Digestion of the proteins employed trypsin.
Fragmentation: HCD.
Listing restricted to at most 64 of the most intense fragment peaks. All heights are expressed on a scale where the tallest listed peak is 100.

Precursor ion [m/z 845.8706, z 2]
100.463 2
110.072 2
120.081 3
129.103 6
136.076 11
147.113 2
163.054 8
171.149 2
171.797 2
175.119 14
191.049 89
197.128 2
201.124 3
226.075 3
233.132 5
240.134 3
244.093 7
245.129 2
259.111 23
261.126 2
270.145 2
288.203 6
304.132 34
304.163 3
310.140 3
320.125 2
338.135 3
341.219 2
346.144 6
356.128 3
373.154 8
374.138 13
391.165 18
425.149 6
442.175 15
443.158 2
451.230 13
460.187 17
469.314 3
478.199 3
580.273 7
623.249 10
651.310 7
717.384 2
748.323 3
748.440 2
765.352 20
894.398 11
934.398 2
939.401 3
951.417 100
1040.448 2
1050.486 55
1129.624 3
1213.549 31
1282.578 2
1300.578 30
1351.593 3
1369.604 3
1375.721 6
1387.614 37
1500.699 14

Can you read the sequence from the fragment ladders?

The neutral mass of the precursor (m/z 845.8706, 2+) is 1689.727 Da.

y ions in order from the C-terminus, measured from water plus a proton (19.018):
y1 175.119: +156.101 = R
y2 304.163: +129.044 = E
y3 451.230: +147.067 = F
y4 580.273: +129.043 = E
y5 651.310: +71.037 = A
y6 765.352: +114.042 = N
y7 894.398: +129.046 = E
y8 951.417: +57.019 = G
y9 1050.486: +99.069 = V
y10 1213.549: +163.063 = Y
y11 1300.578: +87.029 = S
y12 1387.614: +87.036 = S
y13 1500.699: +113.085 = L/I
Last y -> MH+ (whole peptide): 190.03 = M(+15.99) with the terminal +43.01

b ladder, read from the N-terminal end, beginning with a proton (1.007):
b1 191.049: +190.042 = M(+15.99) with the terminal +43.01
b2 304.132: +113.083 = L/I
b3 391.165: +87.033 = S
b4 478.199: +87.034 = S

Peptide: [Carbamyl]-M[Oxidation]ISSYVGENAEFER | calculated mass: 1689.730 Da. Note that the steps do not separate L from I.

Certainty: 0.90
Peak annotations: [(175.119, "y(1)"), (304.163, "y(2)"), (451.230, "y(3)"), (580.273, "y(4)"), (651.310, "y(5)"), (765.352, "y(6)"), (894.398, "y(7)"), (951.417, "y(8)"), (1050.486, "y(9)"), (1213.549, "y(10)"), (1300.578, "y(11)"), (1387.614, "y(12)"), (1500.699, "y(13)"), (191.049, "b(1)"), (304.132, "b(2)"), (391.165, "b(3)"), (478.199, "b(4)"), (748.323, "y(6)-NH3"), (934.398, "y(8)-NH3"), (1282.578, "y(11)-H2O"), (1369.604, "y(12)-H2O"), (240.134, "b(2)-CH4SO"), (373.154, "b(3)-H2O"), (460.187, "b(4)-H2O"), (623.249, "b(5)-H2O"), (163.054, "a(1)"), (201.124, "int IS"), (244.093, "int EN"), (320.125, "int SSY-H2O"), (338.135, "int SSY"), (120.081, "immonium F"), (136.076, "immonium Y")]